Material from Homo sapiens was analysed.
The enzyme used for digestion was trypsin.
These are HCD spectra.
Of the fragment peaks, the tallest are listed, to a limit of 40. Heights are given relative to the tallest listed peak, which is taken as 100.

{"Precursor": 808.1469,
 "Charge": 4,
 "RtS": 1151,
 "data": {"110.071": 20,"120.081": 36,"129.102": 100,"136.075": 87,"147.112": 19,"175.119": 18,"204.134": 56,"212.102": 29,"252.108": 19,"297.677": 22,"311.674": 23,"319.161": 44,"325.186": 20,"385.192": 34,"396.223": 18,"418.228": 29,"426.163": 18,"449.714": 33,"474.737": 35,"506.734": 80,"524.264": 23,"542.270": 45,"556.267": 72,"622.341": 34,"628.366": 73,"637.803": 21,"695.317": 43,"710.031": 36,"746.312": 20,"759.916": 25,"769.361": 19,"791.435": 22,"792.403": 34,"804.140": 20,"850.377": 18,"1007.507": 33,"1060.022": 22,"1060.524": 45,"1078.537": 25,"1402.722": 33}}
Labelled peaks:
Imm-H	110.071
Imm-F	120.081
y1-H2O	129.102
Imm-Y	136.075
y1	147.112
y2	204.134
int. PN	212.102
b6++	311.674
y3	319.161
int. PNL	325.186
b7++	385.192
y7++	396.223
y4	418.228
int. YDF	426.163
b8++	449.714
b9++	506.734
b10++	556.267
b6	622.341
y6	628.366
b11++	637.803
b12++	695.317
y7	791.435
b14++	850.377
y9	1007.507
y18++	1060.022
y10-H2O	1060.524
y10	1078.537
y13	1402.722
Candidate sequences:
* GLRGTHM[Oxidation]ENVYDFYKPNLASEYPIVDGK | 99%
Chemical formula: C145H217N37O45S
Error: +1.1 ppm
Intensity explained: 78%
Backbone bonds with an ion: 17 of 27
Protein match: Hydroxymethylglutaryl-CoA synthase, mitochondrial (HMGCS2, P54868)
Residues the ladder does not order: G1-H6, F13-Y14, P16-L18, S20-E21, P23-I24